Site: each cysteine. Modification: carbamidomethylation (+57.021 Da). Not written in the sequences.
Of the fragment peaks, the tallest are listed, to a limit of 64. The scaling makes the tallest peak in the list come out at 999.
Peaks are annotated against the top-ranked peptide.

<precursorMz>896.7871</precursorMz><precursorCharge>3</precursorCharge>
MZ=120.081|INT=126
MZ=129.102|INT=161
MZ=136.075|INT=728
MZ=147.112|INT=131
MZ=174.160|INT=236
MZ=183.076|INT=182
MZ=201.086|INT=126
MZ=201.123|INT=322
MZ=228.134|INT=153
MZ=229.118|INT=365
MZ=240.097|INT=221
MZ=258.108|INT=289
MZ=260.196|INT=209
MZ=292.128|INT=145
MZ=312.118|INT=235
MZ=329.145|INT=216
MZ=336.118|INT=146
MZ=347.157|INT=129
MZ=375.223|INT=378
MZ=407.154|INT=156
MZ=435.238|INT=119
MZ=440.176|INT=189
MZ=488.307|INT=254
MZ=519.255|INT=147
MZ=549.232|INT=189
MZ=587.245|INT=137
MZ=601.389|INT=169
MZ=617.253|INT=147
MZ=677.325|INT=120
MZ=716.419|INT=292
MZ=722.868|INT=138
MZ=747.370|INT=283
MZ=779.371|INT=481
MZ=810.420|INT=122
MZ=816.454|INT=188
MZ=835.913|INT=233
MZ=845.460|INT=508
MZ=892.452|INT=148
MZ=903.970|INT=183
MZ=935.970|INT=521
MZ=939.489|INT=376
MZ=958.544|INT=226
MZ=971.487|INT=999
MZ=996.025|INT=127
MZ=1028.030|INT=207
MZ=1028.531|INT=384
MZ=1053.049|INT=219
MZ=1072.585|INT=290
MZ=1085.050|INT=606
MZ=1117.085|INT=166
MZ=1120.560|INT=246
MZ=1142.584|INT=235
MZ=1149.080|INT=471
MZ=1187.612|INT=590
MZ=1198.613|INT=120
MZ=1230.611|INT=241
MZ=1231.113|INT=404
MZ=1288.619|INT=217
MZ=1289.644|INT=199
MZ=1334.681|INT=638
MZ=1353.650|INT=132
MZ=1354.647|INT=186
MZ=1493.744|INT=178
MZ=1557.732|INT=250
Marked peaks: 435.24 is y3 +LM[Oxidation]R, 810.42 is y6 +FVE, 1353.65 is y11, 677.33 is y11(2+), 1557.73 is y13 +GF, 779.37 is y13(2+), 835.91 is y14(2+) +L, 892.45 is y15(2+) +L, 935.97 is y16(2+) +S, 971.49 is y17(2+) +A, 1028.03 is y18(2+) +L, 1085.05 is y19(2+) +N, 1120.56 is y20(2+) +A, 1149.08 is y21(2+) +G, 1230.61 is y22(2+) +Y, 229.12 is b2 +LD, 747.37 is b7, 1289.64 is y11-CH4SO, 1493.74 is y13-CH4SO, 903.97 is y16-CH4SO(2+), 939.49 is y17-CH4SO(2+), 996.03 is y18-CH4SO(2+), 1053.05 is y19-CH4SO(2+), 1117.09 is y21-CH4SO(2+), 1198.61 is y22-CH4SO(2+), 617.25 is b6-NH3, 201.12 is a2, 228.13 is int NL, 292.13 is int YGA, 336.12 is int DYG, 407.15 is int DYGA, 519.26 is int NKEF, 120.08 is imm F, 136.08 is imm Y, 1028.53 is y18(2+) iso1, 1231.11 is y22(2+) iso1, 1354.65 is y11 iso1
Top candidate: LDYGANLASLLGFGDNKEFVELM[Oxidation]R
Match confidence: near certain
Mass error: +4.8 ppm | Backbone bonds with an ion: 13 of 23 | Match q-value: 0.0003 | Protein's organism: Candida albicans | Observed mass: 2687.339 Da

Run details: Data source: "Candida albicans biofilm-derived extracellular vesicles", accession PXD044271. Material from Candida albicans was analysed. Proteomic identification of proteins carried by extracellular vesicles isolated from 48-h biofilms of Candida albicans, used to study the vesicles' roles in caspofungin tolerance, biofilm detachment and proteolytic activity. The deposited run covers vesicles from strain SC5314. Sample details: strain: SC5314; material: biofilm-derived extracellular vesicles; medium: RPMI 1640 with HEPES; time: 48 h biofilm growth. Proteolysis: trypsin. The instrument was Q Exactive HF.